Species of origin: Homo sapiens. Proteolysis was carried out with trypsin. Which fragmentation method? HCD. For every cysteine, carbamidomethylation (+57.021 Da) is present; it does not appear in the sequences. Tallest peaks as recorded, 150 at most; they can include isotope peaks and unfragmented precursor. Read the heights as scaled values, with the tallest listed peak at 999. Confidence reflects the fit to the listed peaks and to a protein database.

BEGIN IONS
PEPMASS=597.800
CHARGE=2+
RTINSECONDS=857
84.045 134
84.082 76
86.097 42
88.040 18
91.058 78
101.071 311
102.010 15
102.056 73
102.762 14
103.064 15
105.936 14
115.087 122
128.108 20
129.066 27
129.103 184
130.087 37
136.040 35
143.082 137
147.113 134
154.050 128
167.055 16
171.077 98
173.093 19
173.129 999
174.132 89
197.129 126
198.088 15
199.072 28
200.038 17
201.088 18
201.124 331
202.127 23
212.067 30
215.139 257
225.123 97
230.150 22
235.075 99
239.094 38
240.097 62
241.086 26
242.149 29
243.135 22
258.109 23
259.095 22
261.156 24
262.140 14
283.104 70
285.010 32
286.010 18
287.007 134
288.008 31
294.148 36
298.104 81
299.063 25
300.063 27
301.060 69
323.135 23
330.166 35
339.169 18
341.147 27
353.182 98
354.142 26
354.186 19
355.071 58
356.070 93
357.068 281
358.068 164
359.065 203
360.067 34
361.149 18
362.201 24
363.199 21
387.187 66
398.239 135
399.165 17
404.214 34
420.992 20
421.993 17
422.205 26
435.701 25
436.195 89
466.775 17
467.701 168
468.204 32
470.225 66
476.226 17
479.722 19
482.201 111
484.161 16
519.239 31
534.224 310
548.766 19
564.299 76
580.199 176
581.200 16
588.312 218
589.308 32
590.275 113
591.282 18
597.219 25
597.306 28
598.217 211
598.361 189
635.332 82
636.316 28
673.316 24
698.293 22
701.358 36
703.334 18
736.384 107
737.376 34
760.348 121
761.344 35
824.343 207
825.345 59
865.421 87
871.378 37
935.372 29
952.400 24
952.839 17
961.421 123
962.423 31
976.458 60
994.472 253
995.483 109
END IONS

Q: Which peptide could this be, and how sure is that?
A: TVEQ(+0.98)TATTTNK
Confidence: highly likely, 90%

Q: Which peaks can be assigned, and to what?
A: imm E-18 = 84.045; imm K-17 = 84.082; imm E = 102.056; y_1-18 = 129.103; y_1-17 = 130.087; y_1 = 147.113; a_2 = 173.129; a_2+i = 174.132; b_2 = 201.124; b_2+i = 202.127; y_2 = 261.156; b_3 = 330.166; y_3 = 362.201; y_5 = 564.299; y_6 = 635.332; y_7 = 736.384; y_8 = 865.421; y_9-18 = 976.458; y_9 = 994.472; y_9+i = 995.483

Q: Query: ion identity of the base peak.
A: The peak at m/z 173.129 is the ion a_2, which here means the first 2 residues (TV), charge 1+, minus CO.

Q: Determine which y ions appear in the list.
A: y1, y2, y3, y5, y6, y7, y8 and y9.

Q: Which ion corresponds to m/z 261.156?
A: The peak at m/z 261.156 is the ion y_2, which here means the last 2 residues (NK), charge 1+.